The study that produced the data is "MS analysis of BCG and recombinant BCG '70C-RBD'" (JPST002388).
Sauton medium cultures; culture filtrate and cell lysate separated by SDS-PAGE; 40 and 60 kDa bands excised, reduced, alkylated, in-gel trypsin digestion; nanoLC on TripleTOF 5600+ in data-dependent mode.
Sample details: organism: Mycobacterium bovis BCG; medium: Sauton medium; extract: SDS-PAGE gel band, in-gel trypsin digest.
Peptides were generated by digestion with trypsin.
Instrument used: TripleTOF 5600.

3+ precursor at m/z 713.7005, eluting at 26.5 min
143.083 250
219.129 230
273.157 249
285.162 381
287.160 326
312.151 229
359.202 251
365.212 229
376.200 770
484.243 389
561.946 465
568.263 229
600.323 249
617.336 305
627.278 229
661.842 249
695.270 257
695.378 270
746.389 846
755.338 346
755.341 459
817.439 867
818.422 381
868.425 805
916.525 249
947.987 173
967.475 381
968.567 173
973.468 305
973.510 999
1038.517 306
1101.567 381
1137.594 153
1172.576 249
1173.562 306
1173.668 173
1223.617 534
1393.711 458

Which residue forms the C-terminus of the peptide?
R (arginine).

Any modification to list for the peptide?
Negative.

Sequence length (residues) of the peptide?
Its length is 20 residues.

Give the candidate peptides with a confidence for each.
NPESQAQLVAQGVAEQLSNR
Conf.: firm, 99%
Also possible: n/a

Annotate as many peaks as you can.
376.200	y3
600.323	y5-NH3
617.336	y5
627.278	b6
746.389	y6
755.338	b7
868.425	b8
967.475	b9
973.510	y9
1038.517	b10
1101.567	y10
1223.617	b12
1393.711	b14

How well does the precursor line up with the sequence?
Calculated m/z: 713.6978; error: +3.8 ppm.

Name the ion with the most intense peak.
The ion at m/z 973.510 is y9, corresponding to the last 9 residues (GVAEQLSNR), charge 1+.

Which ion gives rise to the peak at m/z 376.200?
m/z 376.200, ion y3, the last 3 residues (SNR), charge 1+.